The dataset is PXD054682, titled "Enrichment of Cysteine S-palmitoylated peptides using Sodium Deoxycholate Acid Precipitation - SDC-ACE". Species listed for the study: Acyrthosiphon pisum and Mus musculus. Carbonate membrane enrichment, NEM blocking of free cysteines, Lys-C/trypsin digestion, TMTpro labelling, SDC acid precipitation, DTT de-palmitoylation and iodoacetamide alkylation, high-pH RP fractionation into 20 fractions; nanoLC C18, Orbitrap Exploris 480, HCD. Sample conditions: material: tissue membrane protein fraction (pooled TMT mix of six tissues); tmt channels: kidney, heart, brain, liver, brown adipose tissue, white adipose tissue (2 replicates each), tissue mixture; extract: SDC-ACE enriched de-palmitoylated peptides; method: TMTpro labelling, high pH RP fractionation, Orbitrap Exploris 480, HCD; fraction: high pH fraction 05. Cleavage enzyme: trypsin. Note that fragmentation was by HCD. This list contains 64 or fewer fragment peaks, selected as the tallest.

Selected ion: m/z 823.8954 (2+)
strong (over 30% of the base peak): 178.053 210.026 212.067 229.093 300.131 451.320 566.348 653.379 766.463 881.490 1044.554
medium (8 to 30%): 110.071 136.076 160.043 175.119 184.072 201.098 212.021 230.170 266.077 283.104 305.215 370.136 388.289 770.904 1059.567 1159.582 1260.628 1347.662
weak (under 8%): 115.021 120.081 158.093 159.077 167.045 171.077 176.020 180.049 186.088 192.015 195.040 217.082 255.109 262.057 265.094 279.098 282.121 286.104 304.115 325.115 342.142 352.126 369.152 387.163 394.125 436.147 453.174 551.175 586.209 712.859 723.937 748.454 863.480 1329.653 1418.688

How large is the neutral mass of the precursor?
The m/z less the proton mass (1.00728), all multiplied by 2, is 1645.776 Da.

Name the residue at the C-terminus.
Lysine (K)

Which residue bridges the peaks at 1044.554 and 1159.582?
The separation is 115.028, consistent with aspartate (D) at residue mass 115.027.

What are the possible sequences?
#1 NNASTDYDLSDK[TMTpro]	firm, 99%

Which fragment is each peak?
451.320 [y(1)], 566.348 [y(2)], 653.379 [y(3)], 766.463 [y(4)], 881.490 [y(5)], 1044.554 [y(6)], 1159.582 [y(7)], 1260.628 [y(8)], 1347.662 [y(9)], 1418.688 [y(10)], 229.093 [b(2)], 300.131 [b(3)], 387.163 [b(4)], 748.454 [y(4)-H2O], 863.480 [y(5)-H2O], 1329.653 [y(9)-H2O], 212.067 [b(2)-NH3], 282.121 [b(3)-H2O], 283.104 [b(3)-NH3], 369.152 [b(4)-H2O], 370.136 [b(4)-NH3], 586.209 [b(6)-NH3], 201.098 [a(2)], 158.093 [internal NA-CO], 159.077 [internal AS], 186.088 [internal NA], 217.082 [internal TD], 279.098 [internal DY], 286.104 [internal STD-H2O], 304.115 [internal STD], 394.125 [internal DYD], 136.076 [imm. Y], 305.215 [tag ion]